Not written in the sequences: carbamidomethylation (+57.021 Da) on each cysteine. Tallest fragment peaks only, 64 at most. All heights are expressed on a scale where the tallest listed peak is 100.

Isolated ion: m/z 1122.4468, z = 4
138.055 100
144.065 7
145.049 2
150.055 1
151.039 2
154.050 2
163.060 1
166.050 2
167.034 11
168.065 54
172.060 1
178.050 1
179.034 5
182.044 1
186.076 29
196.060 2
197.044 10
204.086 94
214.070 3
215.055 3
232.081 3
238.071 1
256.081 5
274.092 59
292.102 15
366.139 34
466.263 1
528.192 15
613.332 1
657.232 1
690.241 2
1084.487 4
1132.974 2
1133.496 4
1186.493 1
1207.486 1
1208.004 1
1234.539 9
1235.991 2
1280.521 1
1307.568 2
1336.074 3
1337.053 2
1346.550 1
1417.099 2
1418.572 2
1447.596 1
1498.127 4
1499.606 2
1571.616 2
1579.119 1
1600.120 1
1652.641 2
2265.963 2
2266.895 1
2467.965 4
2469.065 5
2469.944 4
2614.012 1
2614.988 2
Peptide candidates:
#1 VCSNDN(HexNAc4Hex6Fuc1NeuAc1)KTFDSSCHFFATK	90%
Modified residues: an N-glycan of composition HexNAc4Hex6Fuc1NeuAc1 on N6; Chemical formula: C181H280N32O95S2; Error: +1.7 ppm; Matched intensity: 82%; Bonds covered: 4 of 18; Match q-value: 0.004; Protein: SPARC (Sparc, P07214); Location: 110-128; Neutral mass: 4485.758 Da
Peak annotations:
138.055 → HexNAc fragment oxonium
144.065 → HexNAc fragment oxonium
168.065 → HexNAc-2H2O oxonium
186.076 → HexNAc-H2O oxonium
204.086 → HexNAc oxonium
274.092 → NeuAc-H2O oxonium
292.102 → NeuAc oxonium
366.139 → HexHexNAc oxonium
466.263 → y4
528.192 → Hex2HexNAc oxonium
613.332 → y5
657.232 → HexHexNAcNeuAc oxonium
690.241 → b6
1084.487 → y9
1132.974 → Y0++
1234.539 → Y1++
1307.568 → Y1+Fuc++
1336.074 → Y2++
1417.099 → Y3++
1498.127 → Y4++
1579.119 → Y5++
1652.641 → b14

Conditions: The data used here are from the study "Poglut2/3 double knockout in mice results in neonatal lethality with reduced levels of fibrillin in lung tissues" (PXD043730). Taxonomy: Mus musculus. Cleaved with trypsin. Run on Q Exactive, fragmented with HCD.